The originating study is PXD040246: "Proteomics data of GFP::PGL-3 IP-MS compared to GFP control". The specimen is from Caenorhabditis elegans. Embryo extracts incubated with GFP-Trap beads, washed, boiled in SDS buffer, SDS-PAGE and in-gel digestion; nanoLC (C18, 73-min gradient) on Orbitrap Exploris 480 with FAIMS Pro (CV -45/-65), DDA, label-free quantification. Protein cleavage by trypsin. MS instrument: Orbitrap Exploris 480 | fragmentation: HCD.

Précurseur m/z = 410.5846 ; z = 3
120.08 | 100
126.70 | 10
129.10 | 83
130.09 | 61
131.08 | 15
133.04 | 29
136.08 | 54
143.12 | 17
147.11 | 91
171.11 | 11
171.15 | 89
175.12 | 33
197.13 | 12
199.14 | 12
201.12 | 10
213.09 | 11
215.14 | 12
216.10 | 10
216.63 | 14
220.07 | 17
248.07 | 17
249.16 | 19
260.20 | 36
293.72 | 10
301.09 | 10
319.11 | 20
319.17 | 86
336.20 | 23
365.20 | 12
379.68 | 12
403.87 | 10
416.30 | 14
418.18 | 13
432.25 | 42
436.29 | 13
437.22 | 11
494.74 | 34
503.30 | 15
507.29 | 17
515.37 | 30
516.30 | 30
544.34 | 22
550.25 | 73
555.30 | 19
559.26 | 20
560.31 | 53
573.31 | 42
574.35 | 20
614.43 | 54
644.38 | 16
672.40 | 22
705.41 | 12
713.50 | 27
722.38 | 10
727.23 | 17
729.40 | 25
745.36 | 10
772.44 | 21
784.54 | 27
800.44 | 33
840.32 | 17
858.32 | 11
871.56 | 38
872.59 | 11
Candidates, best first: {"VVC(cam)SAVVVIKR": "99%"}
Mods: carbamidomethylation on C3 | Molecular formula: C54H100N16O14S | Theoretical neutral mass: 1228.7326 Da | Share of listed intensity explained: 26% | From protein: AP-3 complex subunit beta (apb-3, O45718) | Measured neutral mass: 1228.732 Da | Order not shown by the fragments: I9-K10
Assignments: a2 (171.15), y5 (614.43), y8 (871.56), y1 (175.12), y4 (515.37), y9(2+) (516.30), imm. C(cam) (133.04), y7 (784.54), y6 (713.50), int(C(cam)SA) (319.11), y9-18(2+) (507.29), y3 (416.30), int(VC(cam)SA) (418.18), y8(2+) (436.29), b2 (199.14), int(C(cam)SA-18) (301.09)